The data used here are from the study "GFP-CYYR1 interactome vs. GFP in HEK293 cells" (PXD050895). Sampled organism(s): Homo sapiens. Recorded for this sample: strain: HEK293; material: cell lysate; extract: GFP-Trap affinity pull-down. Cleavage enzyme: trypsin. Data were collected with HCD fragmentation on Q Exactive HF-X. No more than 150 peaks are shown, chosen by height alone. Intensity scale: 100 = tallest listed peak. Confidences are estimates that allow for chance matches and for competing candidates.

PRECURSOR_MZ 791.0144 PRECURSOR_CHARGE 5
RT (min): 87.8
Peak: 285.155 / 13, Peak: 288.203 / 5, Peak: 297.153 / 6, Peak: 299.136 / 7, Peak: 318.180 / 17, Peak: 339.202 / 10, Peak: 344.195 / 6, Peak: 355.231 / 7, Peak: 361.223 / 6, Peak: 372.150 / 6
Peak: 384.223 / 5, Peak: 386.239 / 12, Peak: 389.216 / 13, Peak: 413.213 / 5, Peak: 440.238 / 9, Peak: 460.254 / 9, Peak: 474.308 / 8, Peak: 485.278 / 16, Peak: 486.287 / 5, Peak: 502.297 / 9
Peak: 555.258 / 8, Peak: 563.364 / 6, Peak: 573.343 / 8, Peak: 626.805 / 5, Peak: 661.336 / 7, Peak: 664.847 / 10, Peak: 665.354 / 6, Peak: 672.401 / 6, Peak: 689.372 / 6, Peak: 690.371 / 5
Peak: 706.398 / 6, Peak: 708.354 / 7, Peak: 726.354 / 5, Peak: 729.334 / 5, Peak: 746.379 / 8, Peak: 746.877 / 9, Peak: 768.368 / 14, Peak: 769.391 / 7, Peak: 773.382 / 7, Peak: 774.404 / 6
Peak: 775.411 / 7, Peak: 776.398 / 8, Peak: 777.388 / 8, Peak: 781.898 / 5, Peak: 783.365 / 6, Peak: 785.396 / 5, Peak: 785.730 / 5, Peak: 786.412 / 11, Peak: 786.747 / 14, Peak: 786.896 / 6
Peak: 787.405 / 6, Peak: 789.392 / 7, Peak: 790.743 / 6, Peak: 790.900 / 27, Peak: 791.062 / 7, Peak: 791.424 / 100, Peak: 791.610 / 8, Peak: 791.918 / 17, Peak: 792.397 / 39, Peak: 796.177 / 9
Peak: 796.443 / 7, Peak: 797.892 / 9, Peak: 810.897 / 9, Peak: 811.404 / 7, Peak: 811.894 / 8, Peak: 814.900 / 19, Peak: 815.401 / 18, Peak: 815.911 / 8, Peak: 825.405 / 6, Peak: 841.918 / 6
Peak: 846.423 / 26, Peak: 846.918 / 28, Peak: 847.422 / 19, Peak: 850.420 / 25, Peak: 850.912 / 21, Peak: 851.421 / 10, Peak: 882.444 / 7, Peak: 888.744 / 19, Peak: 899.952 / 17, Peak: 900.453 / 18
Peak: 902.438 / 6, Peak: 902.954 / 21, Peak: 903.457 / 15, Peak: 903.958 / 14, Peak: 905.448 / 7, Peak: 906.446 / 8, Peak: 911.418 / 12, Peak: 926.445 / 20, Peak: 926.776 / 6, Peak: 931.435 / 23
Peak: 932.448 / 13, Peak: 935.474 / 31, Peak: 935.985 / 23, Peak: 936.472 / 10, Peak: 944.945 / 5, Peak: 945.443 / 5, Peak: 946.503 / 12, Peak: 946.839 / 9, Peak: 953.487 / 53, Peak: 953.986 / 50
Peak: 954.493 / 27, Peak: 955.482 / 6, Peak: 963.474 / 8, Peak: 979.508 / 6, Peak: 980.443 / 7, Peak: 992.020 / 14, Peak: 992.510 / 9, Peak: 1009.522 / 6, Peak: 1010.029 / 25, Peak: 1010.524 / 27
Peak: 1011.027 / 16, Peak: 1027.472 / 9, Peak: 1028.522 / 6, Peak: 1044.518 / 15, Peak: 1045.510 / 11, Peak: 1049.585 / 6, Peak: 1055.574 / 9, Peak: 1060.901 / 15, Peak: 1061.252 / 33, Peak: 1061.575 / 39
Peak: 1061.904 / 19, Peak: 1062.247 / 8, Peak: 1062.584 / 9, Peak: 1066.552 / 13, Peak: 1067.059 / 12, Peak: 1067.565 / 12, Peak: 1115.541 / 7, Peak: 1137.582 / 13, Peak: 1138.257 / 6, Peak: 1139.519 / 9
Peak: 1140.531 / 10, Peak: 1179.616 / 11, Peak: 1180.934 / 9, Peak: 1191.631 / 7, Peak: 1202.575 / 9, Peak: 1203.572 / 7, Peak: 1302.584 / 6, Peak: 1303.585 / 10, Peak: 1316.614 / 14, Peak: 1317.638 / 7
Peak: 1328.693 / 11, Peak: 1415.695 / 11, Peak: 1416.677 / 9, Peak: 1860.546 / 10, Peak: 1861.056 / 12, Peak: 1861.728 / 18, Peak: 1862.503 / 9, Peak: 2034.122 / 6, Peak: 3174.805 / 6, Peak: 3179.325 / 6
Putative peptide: AVNGAENDPFVRPNLPQLLTLAEYHEQEEIFKLR [90%]
Elemental formula: C178H276N48O54 | Theoretical neutral mass: 3950.0327 Da | Error: +0.8 ppm | Share of listed intensity explained: 31% | Backbone bonds with an ion: 16 of 33 | From protein: Serine/threonine-protein kinase tousled-like 1 (TLK1, Q9UKI8) | Measured neutral mass: 3950.036 Da | Stretches of unproven order: A1-N3, G4-A5, E6-D8, P9-V11, R12-L15, L21-A22, E26-I30, F31-K32, L33-R34
Interpreted peaks:
* 288.203 = y2
* 563.364 = y4
* 1191.631 = y9
* 1328.693 = y10
* 664.847 = y10++
* 746.379 = y11++
* 810.897 = y12++
* 902.954 = y14++
* 953.487 = y15++
* 1010.029 = y16++
* 1066.552 = y17++
* 786.412 = y19+++
* 946.503 = y23+++
* 1060.901 = y26+++
* 285.155 = b3
* 413.213 = b5
* 797.892 = b15++
* 846.423 = b16++
* 626.805 = b12-H2O++
* 789.392 = b15-NH3++
* 787.405 = precursor-H2O^5
* 339.202 = int. LPQ
* 344.195 = int. PFV
* 355.231 = int. QLL
* 372.150 = int. NGAE
* 665.354 = y10++ 13C
* 746.877 = y11++ 13C
* 786.747 = y19+++ 13C
* 811.404 = y12++ 13C
* 846.918 = b16++ 13C
* 847.422 = b16++ 13C2
* 903.457 = y14++ 13C
* 903.958 = y14++ 13C2
* 946.839 = y23+++ 13C
* 953.986 = y15++ 13C
* 954.493 = y15++ 13C2
* 1010.524 = y16++ 13C
* 1011.027 = y16++ 13C2
* 1067.059 = y17++ 13C
* 1067.565 = y17++ 13C2